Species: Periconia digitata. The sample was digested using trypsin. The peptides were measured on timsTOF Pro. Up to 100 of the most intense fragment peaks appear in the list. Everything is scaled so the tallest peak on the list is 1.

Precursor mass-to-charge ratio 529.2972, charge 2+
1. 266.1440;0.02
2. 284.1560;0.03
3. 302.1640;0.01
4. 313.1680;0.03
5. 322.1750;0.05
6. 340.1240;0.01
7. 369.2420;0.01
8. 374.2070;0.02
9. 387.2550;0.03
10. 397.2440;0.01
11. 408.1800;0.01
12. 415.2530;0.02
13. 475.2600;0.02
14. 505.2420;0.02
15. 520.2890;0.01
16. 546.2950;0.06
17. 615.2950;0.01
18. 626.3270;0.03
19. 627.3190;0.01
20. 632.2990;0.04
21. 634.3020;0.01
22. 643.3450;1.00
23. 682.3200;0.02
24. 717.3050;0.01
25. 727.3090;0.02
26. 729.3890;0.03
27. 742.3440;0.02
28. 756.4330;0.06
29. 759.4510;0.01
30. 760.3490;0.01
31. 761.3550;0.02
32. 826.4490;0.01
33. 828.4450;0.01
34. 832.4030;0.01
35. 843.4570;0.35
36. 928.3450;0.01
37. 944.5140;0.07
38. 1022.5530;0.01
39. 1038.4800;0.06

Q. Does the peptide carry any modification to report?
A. The answer is no.

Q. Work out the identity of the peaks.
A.
374.2070  y(3)
475.2600  y(4)
546.2950  y(5)
643.3450  y(6)
322.1750  y(6)^2
756.4330  y(7)
843.4570  y(8)
944.5140  y(9)
302.1640  b(3)
415.2530  b(4)
626.3270  y(6)-NH3
313.1680  y(6)-H2O^2
826.4490  y(8)-NH3
284.1560  b(3)-H2O
397.2440  b(4)-H2O
387.2550  a(4)
520.2890  p-H2O^2

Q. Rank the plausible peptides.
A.
* LTSLPATAQR (confidence 99%)

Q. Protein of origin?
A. EF-hand domain-containing protein (PDIGIT_LOCUS15323, A0A9W4UTV9), residues 570 to 579.

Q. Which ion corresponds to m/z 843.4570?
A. The m/z 843.4570 peak is y(8), meaning the last 8 residues (SLPATAQR), charge 1+.

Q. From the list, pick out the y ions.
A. y3, y4, y5, y6, y7, y8 and y9.